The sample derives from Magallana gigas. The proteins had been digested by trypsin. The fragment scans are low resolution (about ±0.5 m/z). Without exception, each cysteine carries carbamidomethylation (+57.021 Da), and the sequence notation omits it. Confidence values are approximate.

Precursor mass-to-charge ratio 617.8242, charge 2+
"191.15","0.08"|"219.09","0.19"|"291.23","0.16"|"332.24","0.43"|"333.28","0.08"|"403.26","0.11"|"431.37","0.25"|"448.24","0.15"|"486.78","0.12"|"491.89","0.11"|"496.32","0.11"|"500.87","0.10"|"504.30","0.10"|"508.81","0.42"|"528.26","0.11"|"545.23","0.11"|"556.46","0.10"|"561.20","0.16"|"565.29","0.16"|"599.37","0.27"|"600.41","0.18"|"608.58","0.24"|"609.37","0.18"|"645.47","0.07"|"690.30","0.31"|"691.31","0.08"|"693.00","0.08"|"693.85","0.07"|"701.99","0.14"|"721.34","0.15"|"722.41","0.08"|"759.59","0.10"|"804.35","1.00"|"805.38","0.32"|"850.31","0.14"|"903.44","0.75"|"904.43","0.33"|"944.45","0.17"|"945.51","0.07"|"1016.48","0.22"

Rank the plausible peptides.
AFIVNADNVGSK 99%

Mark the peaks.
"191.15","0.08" a2+|"219.09","0.19" b2+|"291.23","0.16" y3+|"332.24","0.43" b3+|"333.28","0.08" unassigned|"403.26","0.11" a4+|"431.37","0.25" b4+|"448.24","0.15" unassigned|"486.78","0.12" unassigned|"491.89","0.11" unassigned|"496.32","0.11" unassigned|"500.87","0.10" unassigned|"504.30","0.10" y5+|"508.81","0.42" y10++|"528.26","0.11" b5-NH3+|"545.23","0.11" b5+|"556.46","0.10" unassigned|"561.20","0.16" unassigned|"565.29","0.16" unassigned|"599.37","0.27" b6-NH3+|"600.41","0.18" unassigned|"608.58","0.24" unassigned|"609.37","0.18" unassigned|"645.47","0.07" unassigned|"690.30","0.31" y7+|"691.31","0.08" y7+ 13C|"693.00","0.08" unassigned|"693.85","0.07" unassigned|"701.99","0.14" unassigned|"721.34","0.15" unassigned|"722.41","0.08" unassigned|"759.59","0.10" unassigned|"804.35","1.00" y8+|"805.38","0.32" y8+ 13C|"850.31","0.14" unassigned|"903.44","0.75" y9+|"904.43","0.33" y9+ 13C|"944.45","0.17" b9+|"945.51","0.07" b9+ 13C|"1016.48","0.22" y10+

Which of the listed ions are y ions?
y3, y5, y7, y8, y9 and y10.

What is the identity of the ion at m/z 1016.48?
m/z 1016.48, ion y10+, the last 10 residues (IVNADNVGSK), charge 1+.

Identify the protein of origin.
60S acidic ribosomal protein P0 (CGI_10010682, K1QWX2), residues 27 to 38.